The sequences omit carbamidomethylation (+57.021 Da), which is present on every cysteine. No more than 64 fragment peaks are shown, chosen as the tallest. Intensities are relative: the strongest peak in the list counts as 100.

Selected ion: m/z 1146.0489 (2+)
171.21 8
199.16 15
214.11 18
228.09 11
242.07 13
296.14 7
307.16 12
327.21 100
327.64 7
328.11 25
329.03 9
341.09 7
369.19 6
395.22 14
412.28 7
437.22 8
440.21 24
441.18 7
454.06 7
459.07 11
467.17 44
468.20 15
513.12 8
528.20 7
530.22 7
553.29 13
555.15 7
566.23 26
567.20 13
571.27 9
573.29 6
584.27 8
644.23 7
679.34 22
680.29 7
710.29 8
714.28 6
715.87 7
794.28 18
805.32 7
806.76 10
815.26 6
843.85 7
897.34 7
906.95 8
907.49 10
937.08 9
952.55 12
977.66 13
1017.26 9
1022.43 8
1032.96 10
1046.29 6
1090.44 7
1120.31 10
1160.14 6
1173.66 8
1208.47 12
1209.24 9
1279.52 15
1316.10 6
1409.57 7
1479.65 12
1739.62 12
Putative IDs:
* VVQILGSDAEAADDLDIVCCK | 0.99
Chemical formula: C95H159N25O36S2
Calculated mass: 2290.0821 Da
Matched intensity: 49%
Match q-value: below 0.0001
Species: Trichodesmium erythraeum
Neutral mass: 2290.083 Da
Residues the ladder does not order: G6-D8, A9-E10, A12-D13, C20-K21
Matched peaks: 171.21 [a2], 199.16 [b2], 307.16 [y2], 327.21 [b3], 412.28 [a4], 440.21 [b4], 441.18 [b4 isotope], 467.17 [y3], 468.20 [y3 isotope], 553.29 [b5], 566.23 [y4], 567.20 [y4 isotope], 679.34 [y5], 794.28 [y6], 907.49 [y7], 1022.43 [y8], 1208.47 [y10], 1279.52 [y11], 1479.65 [y13]

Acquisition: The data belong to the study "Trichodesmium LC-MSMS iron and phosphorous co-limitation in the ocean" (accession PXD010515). The sample material stems from Trichodesmium erythraeum IMS101. The sample was digested using trypsin. The measurements were made on Orbitrap Fusion. Expect fragment mass errors of up to 0.5 m/z.